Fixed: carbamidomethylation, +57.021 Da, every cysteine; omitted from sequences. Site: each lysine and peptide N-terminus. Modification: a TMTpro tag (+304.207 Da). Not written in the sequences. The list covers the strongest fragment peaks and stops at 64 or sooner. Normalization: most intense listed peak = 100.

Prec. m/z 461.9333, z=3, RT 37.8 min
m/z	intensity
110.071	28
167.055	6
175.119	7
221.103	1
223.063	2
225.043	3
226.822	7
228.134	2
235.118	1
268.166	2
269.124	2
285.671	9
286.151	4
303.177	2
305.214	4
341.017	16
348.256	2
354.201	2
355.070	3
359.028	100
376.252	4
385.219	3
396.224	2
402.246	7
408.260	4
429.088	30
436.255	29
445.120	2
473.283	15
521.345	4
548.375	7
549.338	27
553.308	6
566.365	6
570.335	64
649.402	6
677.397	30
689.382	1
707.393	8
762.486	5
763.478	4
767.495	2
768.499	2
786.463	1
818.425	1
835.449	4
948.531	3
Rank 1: MIQHPAVQR
Assignment confidence: 99%
Modifications: only the fixed ones
Chemical formula: C54[13C]7H103N17[15N]2O15S
Explained intensity: 57%
Cleavages seen: 8 of 8
Labelled peaks: 110.071: imm. H | 175.119: y1 | 228.134: VQ internal | 235.118: HP internal | 268.166: PAV internal | 285.671: y5^2+ | 286.151: y2-NH3 | 303.177: y2 | 305.214: whole tag | 354.201: y6^2+ | 385.219: y3-NH3 | 396.224: PAVQ internal | 402.246: y3 | 408.260: a1 | 436.255: b1 | 473.283: y4 | 521.345: a2 | 549.338: b2 | 553.308: y5-NH3 | 570.335: y5 | 649.402: a3 | 677.397: b3 | 707.393: y6 | 818.425: y7-NH3 | 835.449: y7 | 948.531: y8

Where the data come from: Proteins were proteolysed with trypsin. Instrument | Orbitrap Fusion Lumos.